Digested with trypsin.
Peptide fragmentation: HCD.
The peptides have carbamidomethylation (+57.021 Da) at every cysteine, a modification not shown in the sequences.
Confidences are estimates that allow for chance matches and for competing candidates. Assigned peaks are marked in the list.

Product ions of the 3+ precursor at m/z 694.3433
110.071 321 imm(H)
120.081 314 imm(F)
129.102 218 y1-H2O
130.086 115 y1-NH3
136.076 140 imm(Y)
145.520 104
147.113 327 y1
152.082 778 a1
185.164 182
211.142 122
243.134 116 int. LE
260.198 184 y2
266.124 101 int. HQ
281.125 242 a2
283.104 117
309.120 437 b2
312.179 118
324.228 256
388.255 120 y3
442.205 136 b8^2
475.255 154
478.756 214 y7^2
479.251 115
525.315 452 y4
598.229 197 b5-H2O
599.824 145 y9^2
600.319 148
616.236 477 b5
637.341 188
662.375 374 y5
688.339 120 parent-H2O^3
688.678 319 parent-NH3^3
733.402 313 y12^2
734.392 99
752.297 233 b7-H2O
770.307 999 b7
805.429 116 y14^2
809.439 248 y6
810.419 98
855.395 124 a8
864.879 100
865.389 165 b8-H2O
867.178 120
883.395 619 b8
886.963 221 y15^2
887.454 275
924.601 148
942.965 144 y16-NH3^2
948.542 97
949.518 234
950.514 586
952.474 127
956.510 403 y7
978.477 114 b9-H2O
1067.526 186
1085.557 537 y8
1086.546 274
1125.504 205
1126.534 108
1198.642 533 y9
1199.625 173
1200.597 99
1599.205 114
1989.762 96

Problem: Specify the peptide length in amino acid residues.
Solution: 17 residues in total.

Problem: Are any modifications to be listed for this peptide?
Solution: Yes, the following: acetylation on the N-terminus.

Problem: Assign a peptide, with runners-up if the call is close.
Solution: [Acetyl]-HEYGSPGILEFFHHQLK
Estimated confidence: confident, 99%

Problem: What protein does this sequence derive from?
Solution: Cytoplasmic FMR1-interacting protein 1 (CYFIP1, Q7L576), residues 965 to 981; it is shared, with other genes numbering 1.